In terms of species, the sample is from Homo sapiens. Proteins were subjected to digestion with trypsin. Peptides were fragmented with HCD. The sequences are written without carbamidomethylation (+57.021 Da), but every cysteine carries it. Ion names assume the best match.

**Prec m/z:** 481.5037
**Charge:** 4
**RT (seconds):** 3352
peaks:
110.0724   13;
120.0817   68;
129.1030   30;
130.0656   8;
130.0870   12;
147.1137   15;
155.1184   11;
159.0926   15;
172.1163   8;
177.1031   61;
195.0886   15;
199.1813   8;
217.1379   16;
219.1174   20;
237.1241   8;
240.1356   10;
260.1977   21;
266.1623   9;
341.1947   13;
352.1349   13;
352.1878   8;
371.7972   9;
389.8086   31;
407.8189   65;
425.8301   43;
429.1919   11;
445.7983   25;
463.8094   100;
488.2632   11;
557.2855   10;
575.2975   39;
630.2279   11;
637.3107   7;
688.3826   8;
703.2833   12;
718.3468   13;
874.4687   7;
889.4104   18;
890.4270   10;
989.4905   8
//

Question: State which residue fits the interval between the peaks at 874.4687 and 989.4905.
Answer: The step is 115.0218; aspartate (D) has residue mass 115.0269 and matches it.

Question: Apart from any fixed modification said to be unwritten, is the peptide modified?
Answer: Yes, the following: oxidation on M3.

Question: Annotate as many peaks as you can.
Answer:
- 147.1137: y1
- 341.1947: y3
- 488.2632: y4
- 575.2975: y5
- 688.3826: y6
- 874.4687: y7
- 989.4905: y8
- 352.1349: b3
- 129.1030: y1-H2O
- 130.0870: y1-NH3
- 266.1623: y2-H2O
- 557.2855: y5-H2O
- 177.1031: a2
- 429.1919: SFGH internal
- 110.0724: imm H
- 120.0817: imm F
- 159.0926: imm W

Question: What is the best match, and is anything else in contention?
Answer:
* GFM(ox)VLIEKDWISFGHK (0.99)

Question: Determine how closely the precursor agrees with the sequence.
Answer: Expected m/z 481.5013; deviation +5.0 ppm.

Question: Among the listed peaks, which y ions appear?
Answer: y1, y3, y4, y5, y6, y7 and y8.

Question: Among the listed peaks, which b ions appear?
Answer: b3.

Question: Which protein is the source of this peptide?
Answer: Phosphatidylinositol-3,5-bisphosphate 3-phosphatase MTMR6 (MTMR6, Q9Y217), residues 363 to 378 (other genes whose proteins hold it: 1).